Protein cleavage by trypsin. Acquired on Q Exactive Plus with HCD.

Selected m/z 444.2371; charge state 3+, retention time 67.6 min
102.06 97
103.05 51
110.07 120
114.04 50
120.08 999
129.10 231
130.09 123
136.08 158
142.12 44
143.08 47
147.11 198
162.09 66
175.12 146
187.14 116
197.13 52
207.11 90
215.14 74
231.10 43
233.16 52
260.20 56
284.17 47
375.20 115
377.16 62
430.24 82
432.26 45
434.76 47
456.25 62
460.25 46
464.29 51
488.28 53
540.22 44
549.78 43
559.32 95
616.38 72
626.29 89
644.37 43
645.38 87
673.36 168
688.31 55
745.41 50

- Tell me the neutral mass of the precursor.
  1329.689 Da, from (m/z − 1.00728) × 3.

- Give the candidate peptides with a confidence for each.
  1. LTEADKNAIAER - confident, 99%

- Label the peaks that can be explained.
  673.36 y6, 175.12 y1, 187.14 a2, 375.20 y3, 102.06 Imm-E, 559.32 y5, 215.14 b2, 488.28 y4, 197.13 b2-18, 549.78 y10-18(2+)

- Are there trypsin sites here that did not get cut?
  After K6; 1 in total.

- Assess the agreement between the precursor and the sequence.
  Error +0.5 ppm vs. calculated m/z 444.2369.

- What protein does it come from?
  Cytochrome c5 (VC_0168, Q9KVH8), residues 24 to 35.

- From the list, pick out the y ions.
  y1, y3, y4, y5 and y6.